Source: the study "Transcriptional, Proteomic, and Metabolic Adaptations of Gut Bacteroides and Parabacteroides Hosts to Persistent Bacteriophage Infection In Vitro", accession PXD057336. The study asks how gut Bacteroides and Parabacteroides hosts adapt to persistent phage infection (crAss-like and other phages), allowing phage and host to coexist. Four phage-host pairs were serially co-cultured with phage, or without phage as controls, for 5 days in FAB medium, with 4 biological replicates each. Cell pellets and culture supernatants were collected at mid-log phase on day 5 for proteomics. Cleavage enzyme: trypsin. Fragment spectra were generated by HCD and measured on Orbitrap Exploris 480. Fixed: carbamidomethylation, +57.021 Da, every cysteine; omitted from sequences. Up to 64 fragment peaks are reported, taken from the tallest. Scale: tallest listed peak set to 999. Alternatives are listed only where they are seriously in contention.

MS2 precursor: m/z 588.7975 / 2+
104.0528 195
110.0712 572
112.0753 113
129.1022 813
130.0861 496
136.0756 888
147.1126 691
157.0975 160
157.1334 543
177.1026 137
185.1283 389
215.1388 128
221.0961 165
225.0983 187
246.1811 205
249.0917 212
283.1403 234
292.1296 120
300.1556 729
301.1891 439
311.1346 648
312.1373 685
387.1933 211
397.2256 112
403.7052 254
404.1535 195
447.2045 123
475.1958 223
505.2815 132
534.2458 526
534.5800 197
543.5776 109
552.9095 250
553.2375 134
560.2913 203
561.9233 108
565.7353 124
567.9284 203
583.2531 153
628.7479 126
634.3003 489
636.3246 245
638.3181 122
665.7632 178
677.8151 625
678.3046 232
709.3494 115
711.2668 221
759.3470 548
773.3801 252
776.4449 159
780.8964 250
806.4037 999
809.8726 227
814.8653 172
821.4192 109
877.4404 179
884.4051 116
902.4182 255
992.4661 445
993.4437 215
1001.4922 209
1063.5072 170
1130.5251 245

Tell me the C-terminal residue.
Lysine, K.

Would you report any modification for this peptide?
No modifications to list.

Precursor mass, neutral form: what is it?
With 1.00728 as the proton mass, (m/z − 1.00728) × 2 = 1175.580 Da.

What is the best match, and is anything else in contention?
LADAPASSYPGK (0.99)

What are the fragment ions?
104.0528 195 unknown
110.0712 572 unknown
112.0753 113 unknown
129.1022 813 y1-H2O
130.0861 496 y1-NH3
136.0756 888 immonium Y
147.1126 691 y1
157.0975 160 unknown
157.1334 543 a2
177.1026 137 unknown
185.1283 389 b2
215.1388 128 unknown
221.0961 165 unknown
225.0983 187 unknown
246.1811 205 unknown
249.0917 212 unknown
283.1403 234 unknown
292.1296 120 unknown
300.1556 729 b3
301.1891 439 y3
311.1346 648 unknown
312.1373 685 unknown
387.1933 211 unknown
397.2256 112 unknown
403.7052 254 y8++
404.1535 195 unknown
447.2045 123 unknown
475.1958 223 unknown
505.2815 132 unknown
534.2458 526 unknown
534.5800 197 unknown
543.5776 109 unknown
552.9095 250 unknown
553.2375 134 unknown
560.2913 203 unknown
561.9233 108 unknown
565.7353 124 unknown
567.9284 203 unknown
583.2531 153 unknown
628.7479 126 unknown
634.3003 489 unknown
636.3246 245 unknown
638.3181 122 y6
665.7632 178 unknown
677.8151 625 unknown
678.3046 232 unknown
709.3494 115 y7
711.2668 221 unknown
759.3470 548 unknown
773.3801 252 unknown
776.4449 159 unknown
780.8964 250 unknown
806.4037 999 y8
809.8726 227 unknown
814.8653 172 unknown
821.4192 109 unknown
877.4404 179 y9
884.4051 116 unknown
902.4182 255 unknown
992.4661 445 y10
993.4437 215 unknown
1001.4922 209 unknown
1063.5072 170 y11
1130.5251 245 unknown
Likely also present: M[+15.9949]TYSHEVEHMCVVK/3 at m/z 589.26, with y2 246.1811, b2 249.0917, y4 505.2815, y5 636.3246, y6 773.3801, y7 902.4182, y8 1001.4922, y9 1130.5251